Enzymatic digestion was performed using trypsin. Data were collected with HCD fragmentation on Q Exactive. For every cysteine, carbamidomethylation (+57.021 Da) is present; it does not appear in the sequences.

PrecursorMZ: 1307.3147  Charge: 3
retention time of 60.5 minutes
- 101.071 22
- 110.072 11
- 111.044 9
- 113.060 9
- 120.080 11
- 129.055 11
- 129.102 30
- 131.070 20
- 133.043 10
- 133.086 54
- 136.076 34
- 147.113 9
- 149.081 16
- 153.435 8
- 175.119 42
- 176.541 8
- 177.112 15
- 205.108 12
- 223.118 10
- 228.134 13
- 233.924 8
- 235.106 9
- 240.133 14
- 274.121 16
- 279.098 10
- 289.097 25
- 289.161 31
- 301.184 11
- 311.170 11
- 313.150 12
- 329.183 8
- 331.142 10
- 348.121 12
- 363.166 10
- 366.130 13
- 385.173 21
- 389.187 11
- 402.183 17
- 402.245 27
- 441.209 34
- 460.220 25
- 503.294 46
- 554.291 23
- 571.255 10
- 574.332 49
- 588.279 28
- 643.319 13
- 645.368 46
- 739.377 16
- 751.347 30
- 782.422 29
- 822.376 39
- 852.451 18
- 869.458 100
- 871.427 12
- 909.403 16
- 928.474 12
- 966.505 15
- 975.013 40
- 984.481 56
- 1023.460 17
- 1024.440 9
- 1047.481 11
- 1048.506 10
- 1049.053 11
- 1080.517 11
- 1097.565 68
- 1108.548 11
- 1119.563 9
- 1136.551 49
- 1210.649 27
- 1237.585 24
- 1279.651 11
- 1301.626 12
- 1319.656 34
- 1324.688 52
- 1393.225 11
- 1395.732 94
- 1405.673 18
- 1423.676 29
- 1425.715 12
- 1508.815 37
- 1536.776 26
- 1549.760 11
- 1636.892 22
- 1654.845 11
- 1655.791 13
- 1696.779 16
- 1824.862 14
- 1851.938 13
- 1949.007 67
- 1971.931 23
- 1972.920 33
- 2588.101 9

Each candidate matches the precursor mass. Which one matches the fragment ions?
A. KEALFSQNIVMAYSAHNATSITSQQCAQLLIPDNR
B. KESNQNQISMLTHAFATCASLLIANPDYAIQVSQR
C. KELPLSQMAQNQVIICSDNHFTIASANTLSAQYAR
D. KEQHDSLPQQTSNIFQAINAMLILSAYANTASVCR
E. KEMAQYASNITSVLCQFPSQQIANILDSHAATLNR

The answer is E.

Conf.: 99%
Fragment ions: imm(Q) (101.071) | imm(H) (110.072) | imm(F) (120.080) | imm(C(cam)) (133.043) | imm(Y) (136.076) | y1 (175.119) | int. NI (228.134) | int. YA (235.106) | b2-H2O (240.133) | int. LC (274.121) | int. CQ (289.097) | y2 (289.161) | int. NIT-H2O (311.170) | int. PSQ (313.150) | int. NIT (329.183) | int. MAQ (331.142) | int. AQY (363.166) | b3 (389.187) | int. LCQ (402.183) | y3 (402.245) | int. PSQQ (441.209) | b4 (460.220) | y4 (503.294) | int. PSQQI (554.291) | b5-NH3 (571.255) | y5 (574.332) | b5 (588.279) | y6 (645.368) | b6 (751.347) | y7 (782.422) | b7 (822.376) | y8 (869.458) | b8 (909.403) | y18-NH3 2+ (966.505) | y18 2+ (975.013) | y9 (984.481) | b9 (1023.460) | y10 (1097.565) | a10 (1108.548) | b10 (1136.551) | y11 (1210.649) | b11 (1237.585) | parent-NH3 3+ (1301.626) | y12 (1324.688) | y13 (1395.732) | b13-H2O (1405.673) | b13 (1423.676) | y14 (1508.815) | b14 (1536.776) | y28 2+ (1549.760) | y15 (1636.892) | b15 (1696.779) | b16 (1824.862) | y17 (1851.938) | y18 (1949.007) | b17 (1971.931) | b17 isotope (1972.920)